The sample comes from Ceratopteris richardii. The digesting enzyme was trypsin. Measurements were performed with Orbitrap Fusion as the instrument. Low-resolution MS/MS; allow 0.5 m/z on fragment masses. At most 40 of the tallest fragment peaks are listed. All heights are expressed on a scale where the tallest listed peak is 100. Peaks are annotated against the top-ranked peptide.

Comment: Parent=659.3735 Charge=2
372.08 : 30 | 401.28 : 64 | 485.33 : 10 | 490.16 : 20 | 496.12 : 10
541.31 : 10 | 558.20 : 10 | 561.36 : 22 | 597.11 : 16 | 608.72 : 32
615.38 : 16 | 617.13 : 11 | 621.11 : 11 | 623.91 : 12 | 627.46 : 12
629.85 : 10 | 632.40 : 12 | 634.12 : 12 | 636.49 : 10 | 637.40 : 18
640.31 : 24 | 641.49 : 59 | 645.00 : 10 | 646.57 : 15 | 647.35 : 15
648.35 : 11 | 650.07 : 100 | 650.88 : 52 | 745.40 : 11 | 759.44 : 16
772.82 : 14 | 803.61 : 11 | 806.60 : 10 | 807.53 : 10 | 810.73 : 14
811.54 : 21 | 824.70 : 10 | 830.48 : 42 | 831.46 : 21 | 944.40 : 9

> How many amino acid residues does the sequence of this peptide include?
Length: 13 residues.

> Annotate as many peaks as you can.
650.07 prec-H2O^2+; 830.48 y8; 608.72 y12^2+; 640.31 b7-H2O; 561.36 y5; 831.46 y8 isotope; 490.16 y4; 759.44 y7; 541.31 b6-H2O

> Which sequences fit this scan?
TTEGVAVVATLTR
Est. probability: 0.99